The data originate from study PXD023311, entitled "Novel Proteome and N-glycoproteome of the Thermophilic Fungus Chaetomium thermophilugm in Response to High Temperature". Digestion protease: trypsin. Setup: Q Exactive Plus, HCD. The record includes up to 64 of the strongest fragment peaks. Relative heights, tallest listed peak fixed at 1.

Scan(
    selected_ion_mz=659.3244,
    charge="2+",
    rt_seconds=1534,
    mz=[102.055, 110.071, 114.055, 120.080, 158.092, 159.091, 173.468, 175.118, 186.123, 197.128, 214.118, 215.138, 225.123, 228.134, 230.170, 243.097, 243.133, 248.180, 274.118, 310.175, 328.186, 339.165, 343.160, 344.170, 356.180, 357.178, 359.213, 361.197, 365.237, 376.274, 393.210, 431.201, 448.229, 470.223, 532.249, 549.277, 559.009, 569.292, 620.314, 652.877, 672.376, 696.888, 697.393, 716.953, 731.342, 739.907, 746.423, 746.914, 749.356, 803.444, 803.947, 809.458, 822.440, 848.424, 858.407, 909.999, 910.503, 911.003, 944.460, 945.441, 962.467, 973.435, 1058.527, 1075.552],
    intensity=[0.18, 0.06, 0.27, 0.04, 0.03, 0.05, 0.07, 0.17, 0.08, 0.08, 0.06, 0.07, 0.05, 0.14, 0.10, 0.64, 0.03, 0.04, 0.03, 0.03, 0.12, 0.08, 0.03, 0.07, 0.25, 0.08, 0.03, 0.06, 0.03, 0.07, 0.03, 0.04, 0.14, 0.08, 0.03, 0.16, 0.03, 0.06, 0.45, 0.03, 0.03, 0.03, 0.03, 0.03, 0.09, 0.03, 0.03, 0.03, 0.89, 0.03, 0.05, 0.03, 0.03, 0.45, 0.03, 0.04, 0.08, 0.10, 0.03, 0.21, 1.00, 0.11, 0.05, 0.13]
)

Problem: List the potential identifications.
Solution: [+42.0106]-AEINVEATSWR
Confidence: confident, 99%
Other candidates: none in contention

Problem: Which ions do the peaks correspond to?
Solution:
| m/z | ion |
|---|---|
| 102.055 | imm E |
| 114.055 | b1 |
| 158.092 | y1-NH3 |
| 159.091 | imm W |
| 175.118 | y1 |
| 186.123 | internal NV-CO |
| 214.118 | internal NV |
| 215.138 | internal EI-CO |
| 225.123 | internal EI-H2O |
| 228.134 | internal IN |
| 243.097 | b2 |
| 243.133 | internal EI |
| 274.118 | internal SW |
| 328.186 | a3 |
| 339.165 | internal EIN-H2O |
| 343.160 | internal NVE |
| 344.170 | y2-NH3 |
| 356.180 | b3 |
| 357.178 | internal EIN |
| 361.197 | y2 |
| 431.201 | y3-NH3 |
| 448.229 | y3 |
| 470.223 | b4 |
| 532.249 | y4-NH3 |
| 549.277 | y4 |
| 569.292 | b5 |
| 620.314 | y5 |
| 731.342 | y6-H2O |
| 749.356 | y6 |
| 848.424 | y7 |
| 944.460 | y8-H2O |
| 945.441 | y8-NH3 |
| 962.467 | y8 |
| 1058.527 | y9-NH3 |
| 1075.552 | y9 |